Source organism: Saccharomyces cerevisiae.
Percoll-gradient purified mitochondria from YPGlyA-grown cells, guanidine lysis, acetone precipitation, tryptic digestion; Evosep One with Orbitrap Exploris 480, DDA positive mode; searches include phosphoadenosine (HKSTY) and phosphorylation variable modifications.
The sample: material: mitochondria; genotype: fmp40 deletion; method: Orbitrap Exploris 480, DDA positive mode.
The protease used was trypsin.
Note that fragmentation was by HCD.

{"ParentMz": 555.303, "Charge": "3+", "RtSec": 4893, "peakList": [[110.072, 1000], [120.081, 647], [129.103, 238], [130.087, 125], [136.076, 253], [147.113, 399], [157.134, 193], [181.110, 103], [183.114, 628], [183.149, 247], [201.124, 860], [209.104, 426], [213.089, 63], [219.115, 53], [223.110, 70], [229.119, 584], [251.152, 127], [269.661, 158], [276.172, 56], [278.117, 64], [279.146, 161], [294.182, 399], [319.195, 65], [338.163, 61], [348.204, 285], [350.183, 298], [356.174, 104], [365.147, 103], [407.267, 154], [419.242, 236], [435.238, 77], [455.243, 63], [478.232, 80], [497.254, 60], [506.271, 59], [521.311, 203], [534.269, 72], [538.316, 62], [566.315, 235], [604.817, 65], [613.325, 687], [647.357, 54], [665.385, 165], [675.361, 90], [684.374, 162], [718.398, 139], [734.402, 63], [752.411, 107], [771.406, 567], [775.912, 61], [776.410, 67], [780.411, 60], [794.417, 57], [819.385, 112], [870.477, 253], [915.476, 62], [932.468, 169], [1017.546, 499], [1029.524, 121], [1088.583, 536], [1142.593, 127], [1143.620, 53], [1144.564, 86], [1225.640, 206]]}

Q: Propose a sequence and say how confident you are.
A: LDPIHAFVSYNLFK
ID confidence: confident

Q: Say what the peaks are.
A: 110.072 is imm H | 120.081 is imm F | 129.103 is y1-H2O+ | 130.087 is y1-NH3+ | 136.076 is imm Y | 147.113 is y1+ | 181.110 is int HA-CO | 201.124 is a2+ | 209.104 is int HA | 213.089 is int DP | 219.115 is int AF | 229.119 is b2+ | 251.152 is int IH | 276.172 is y2-H2O+ | 278.117 is int YN | 294.182 is y2+ | 348.204 is int PIH | 356.174 is int HAF | 365.147 is int SYN | 407.267 is y3+ | 419.242 is int PIHA | 455.243 is int HAFV | 478.232 is int SYNL | 521.311 is y4+ | 566.315 is int PIHAF | 604.817 is y10-NH3++ | 613.325 is y10++ | 647.357 is b6+ | 684.374 is y5+ | 718.398 is y12++ | 771.406 is y6+ | 775.912 is y13++ | 776.410 is b7-H2O+ | 794.417 is b7+ | 870.477 is y7+ | 1017.546 is y8+ | 1088.583 is y9+ | 1225.640 is y10+